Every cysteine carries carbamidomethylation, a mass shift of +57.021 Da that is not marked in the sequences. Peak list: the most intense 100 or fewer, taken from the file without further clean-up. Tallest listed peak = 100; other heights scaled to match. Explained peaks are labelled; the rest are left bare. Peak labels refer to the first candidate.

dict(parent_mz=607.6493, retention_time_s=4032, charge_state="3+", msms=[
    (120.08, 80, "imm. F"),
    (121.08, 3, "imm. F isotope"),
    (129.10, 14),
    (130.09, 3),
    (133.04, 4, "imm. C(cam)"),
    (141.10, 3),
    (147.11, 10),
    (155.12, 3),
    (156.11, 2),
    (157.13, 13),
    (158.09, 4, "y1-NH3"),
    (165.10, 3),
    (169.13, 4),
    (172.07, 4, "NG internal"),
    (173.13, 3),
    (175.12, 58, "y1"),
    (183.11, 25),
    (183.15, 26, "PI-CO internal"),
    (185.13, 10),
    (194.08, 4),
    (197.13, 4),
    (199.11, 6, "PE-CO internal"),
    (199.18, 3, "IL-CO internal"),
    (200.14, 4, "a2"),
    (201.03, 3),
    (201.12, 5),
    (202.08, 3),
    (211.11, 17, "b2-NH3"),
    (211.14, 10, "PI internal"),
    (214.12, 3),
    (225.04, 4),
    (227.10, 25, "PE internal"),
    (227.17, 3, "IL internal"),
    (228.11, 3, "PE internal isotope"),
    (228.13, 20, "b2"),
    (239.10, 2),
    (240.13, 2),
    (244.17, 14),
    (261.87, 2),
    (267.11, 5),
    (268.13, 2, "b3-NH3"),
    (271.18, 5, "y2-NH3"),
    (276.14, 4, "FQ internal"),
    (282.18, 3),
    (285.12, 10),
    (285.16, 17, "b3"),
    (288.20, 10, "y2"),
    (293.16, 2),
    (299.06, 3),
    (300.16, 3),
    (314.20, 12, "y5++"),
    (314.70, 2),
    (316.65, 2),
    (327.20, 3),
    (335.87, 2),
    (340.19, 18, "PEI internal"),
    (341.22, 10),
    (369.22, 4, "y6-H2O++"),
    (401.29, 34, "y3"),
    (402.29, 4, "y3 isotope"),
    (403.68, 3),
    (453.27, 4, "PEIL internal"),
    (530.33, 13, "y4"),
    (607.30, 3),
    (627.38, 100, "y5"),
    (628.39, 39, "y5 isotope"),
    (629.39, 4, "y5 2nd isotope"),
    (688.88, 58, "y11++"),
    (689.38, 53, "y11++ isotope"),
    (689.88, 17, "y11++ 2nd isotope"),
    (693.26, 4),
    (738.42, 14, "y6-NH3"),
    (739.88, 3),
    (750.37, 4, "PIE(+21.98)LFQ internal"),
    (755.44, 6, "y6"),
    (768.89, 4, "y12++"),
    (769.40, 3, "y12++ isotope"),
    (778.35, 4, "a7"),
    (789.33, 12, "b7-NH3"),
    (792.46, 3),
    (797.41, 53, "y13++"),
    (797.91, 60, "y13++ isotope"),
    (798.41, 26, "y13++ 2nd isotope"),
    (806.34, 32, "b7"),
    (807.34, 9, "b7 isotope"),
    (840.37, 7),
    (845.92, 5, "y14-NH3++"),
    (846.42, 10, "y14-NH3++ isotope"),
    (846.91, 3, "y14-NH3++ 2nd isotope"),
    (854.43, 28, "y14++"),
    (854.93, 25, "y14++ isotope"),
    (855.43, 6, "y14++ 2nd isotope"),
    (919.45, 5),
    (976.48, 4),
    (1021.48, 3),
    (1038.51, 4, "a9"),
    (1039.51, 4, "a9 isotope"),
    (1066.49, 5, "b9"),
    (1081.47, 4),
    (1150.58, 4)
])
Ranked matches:
- LNGCPIELFQPEILR, carrying a sodium ion in place of a proton (+21.982 Da) at an undetermined site (90%)
Measured neutral mass: 1819.926 Da

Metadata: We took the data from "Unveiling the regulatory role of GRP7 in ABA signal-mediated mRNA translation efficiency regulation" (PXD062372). The sample originates from Arabidopsis thaliana. Recorded for this sample: material: seedlings, 3 days old; strain: Col-0; genotype: pACTIN2::FLAG-eL18y transgenic; extract: anti-FLAG immunoprecipitate; method: in-gel digest, nanoLC-MS/MS Q Exactive. Protein cleavage by trypsin. How were the ions fragmented? By HCD.